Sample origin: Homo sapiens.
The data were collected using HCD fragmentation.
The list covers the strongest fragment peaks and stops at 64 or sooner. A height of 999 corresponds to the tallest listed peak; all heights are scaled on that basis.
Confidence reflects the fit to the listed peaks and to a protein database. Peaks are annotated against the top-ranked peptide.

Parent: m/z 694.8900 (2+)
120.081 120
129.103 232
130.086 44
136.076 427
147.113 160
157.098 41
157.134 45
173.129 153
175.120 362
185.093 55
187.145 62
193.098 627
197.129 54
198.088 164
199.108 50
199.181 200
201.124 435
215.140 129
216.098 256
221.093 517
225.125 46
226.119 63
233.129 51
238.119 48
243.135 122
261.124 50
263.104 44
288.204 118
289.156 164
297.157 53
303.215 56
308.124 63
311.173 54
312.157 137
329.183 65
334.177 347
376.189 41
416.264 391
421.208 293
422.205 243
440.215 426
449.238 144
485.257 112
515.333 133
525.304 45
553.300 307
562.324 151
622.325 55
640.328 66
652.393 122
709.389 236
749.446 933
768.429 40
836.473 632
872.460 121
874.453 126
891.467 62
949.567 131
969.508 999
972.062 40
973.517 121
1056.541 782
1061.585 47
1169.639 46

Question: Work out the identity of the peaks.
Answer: y1 (175.12); y2 (288.20); y4 (416.26); y5 (515.33); y6 (652.39); y7 (749.45); y8 (836.47); y9 (949.57); b2 (225.13); b3 (312.16); b4 (440.22); b5 (553.30); b6 (640.33); b8 (874.45); b9 (973.52); b4-H2O (422.21); b6-H2O (622.33); a2 (197.13); a5 (525.30); int LSQ-H2O (311.17); int LSQ (329.18)

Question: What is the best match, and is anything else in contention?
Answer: [Gln->pyro-Glu]-QLSQLSPHVGALR [secure, 99%]

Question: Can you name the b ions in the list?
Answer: b2, b3, b4, b5, b6, b8 and b9.

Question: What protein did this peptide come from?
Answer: Volume-regulated anion channel subunit LRRC8E (LRRC8E, Q6NSJ5), residues 733 to 745.

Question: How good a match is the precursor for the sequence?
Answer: The calculated m/z comes out at 694.8859, for an error of +5.9 ppm.

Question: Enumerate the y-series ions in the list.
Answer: y1, y2, y4, y5, y6, y7, y8 and y9.